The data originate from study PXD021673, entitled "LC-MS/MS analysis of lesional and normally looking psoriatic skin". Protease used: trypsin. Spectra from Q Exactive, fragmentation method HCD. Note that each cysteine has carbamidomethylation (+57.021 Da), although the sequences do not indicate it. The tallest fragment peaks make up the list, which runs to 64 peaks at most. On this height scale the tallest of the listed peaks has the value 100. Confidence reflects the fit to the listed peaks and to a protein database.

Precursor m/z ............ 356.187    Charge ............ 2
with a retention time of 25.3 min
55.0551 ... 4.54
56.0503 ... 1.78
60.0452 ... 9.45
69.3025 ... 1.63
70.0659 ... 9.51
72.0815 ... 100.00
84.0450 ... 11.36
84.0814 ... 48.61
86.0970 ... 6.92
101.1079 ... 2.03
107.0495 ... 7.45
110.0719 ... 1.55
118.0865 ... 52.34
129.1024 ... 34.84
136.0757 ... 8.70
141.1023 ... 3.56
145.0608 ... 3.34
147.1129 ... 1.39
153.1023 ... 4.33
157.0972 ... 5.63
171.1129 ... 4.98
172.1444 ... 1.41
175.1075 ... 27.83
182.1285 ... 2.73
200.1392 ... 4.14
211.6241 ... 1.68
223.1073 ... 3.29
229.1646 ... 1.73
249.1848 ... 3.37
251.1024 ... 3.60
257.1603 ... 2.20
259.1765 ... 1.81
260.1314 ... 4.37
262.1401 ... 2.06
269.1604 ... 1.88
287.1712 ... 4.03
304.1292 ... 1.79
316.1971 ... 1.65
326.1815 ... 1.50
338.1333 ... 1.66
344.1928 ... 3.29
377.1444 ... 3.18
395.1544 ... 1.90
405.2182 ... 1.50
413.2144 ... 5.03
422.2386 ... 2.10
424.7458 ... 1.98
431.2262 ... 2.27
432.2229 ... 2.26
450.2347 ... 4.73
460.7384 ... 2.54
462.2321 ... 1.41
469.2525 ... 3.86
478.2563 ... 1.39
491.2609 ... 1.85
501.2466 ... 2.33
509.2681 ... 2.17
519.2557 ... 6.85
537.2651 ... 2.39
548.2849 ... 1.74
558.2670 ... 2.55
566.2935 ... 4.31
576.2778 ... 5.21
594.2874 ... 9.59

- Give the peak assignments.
  immonium S = 60.05, immonium V = 72.08, immonium K-NH3 = 84.08, a1 = 101.11, y1 = 118.09, immonium Y = 136.08, internal SG = 145.06, y2-H2O = 157.10, a2 = 172.14, y2 = 175.11, b2-H2O = 182.13, b2 = 200.14, internal SY-CO = 223.11, internal SY = 251.10, a3 = 259.18, b5-H2O^2+ = 260.13, y3 = 262.14, b3-H2O = 269.16, b3 = 287.17, internal SYS = 338.13, internal SYSG = 395.15, a4 = 422.24, b4-H2O = 432.22, b4 = 450.23, a5 = 509.27, b5-H2O = 519.26, b5 = 537.27, a6 = 566.29, b6-H2O = 576.28, b6 = 594.29

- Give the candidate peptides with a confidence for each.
  KASYSGV
P(correct): 95%

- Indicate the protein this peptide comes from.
  Decorin (DCN, P07585), residues 321 to 327.

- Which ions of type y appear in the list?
  y1, y2 and y3.